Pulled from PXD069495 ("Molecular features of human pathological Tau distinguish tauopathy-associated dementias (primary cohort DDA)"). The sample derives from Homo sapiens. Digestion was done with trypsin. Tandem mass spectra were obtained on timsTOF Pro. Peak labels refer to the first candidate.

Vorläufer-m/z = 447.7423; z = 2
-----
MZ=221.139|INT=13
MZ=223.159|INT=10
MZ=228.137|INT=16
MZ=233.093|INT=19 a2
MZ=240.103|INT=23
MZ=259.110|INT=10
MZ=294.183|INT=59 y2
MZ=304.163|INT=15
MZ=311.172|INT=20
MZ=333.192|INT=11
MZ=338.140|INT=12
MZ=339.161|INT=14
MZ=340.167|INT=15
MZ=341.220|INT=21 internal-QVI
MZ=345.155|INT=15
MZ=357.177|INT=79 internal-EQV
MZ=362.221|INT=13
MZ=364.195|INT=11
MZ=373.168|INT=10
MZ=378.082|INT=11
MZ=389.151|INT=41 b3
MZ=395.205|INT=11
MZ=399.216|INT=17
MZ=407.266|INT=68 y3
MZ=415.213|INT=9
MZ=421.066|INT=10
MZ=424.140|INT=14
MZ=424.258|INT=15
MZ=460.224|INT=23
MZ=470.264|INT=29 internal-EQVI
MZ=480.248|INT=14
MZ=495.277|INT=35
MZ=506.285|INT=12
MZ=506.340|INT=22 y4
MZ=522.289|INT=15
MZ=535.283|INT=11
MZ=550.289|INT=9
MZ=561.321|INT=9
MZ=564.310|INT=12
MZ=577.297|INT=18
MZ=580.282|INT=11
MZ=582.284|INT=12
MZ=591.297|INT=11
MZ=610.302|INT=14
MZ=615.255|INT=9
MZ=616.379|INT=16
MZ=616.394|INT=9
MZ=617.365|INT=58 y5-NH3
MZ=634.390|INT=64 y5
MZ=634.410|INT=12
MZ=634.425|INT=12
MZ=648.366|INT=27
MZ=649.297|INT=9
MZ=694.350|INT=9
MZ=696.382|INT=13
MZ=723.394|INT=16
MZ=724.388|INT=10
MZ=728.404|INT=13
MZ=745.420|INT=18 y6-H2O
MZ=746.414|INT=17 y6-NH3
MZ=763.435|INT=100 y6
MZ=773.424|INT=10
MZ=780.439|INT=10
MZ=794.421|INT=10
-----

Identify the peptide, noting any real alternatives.
MEQVIFK [98%]

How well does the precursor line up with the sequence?
Expected m/z 447.7413; deviation +2.2 ppm.

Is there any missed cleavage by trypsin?
Zero missed sites.